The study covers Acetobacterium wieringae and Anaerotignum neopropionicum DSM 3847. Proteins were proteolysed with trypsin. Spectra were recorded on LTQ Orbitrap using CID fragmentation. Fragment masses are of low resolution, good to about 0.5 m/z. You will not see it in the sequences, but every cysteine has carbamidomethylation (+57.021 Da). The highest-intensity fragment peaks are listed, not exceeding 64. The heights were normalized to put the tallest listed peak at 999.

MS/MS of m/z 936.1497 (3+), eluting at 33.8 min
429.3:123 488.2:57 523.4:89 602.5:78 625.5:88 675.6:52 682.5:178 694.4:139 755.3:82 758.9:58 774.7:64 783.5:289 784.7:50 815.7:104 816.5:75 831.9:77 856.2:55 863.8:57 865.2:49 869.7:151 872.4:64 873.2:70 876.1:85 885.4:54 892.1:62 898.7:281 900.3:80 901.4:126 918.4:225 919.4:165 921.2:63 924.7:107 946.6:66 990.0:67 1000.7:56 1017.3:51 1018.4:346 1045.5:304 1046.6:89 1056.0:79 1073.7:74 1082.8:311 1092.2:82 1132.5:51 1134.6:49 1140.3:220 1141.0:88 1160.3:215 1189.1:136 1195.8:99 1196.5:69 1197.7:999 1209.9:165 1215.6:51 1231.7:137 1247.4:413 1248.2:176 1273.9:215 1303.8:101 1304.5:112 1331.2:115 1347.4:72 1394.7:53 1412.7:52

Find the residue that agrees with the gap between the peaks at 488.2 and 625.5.
The gap comes to 137.3. The residue that fits is histidine (H), residue mass 137.1.

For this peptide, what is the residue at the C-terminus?
Residue: lysine (K).

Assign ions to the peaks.
488.2 (y4), 523.4 (y9++), 625.5 (y5), 682.5 (y6), 755.3 (y13++), 783.5 (y7), 784.7 (y7 13C), 869.7 (y23+++), 876.1 (y15++), 898.7 (y24+++), 946.6 (y8), 1018.4 (y18++), 1045.5 (y9), 1046.6 (y9 13C), 1073.7 (y19-H2O++), 1082.8 (y19++), 1140.3 (y20++), 1160.3 (b21++), 1197.7 (y21++), 1209.9 (b22++), 1231.7 (y11), 1247.4 (y22++), 1273.9 (b23++), 1303.8 (y23++), 1347.4 (y24++), 1412.7 (b13)

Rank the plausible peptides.
ISLVDDEGVQLKDYSVVYTGHVQNK
Assignment confidence: high

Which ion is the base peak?
Assignment for m/z 1197.7: y21++, i.e. the last 21 residues (DDEGVQLKDYSVVYTGHVQNK), charge 2+.

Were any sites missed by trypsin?
1: after K12.

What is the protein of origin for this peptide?
Clostridial hydrophobic W (FXB42_07820, A0A5D0WNU2, Acetobacterium wieringae), residues 138 to 162.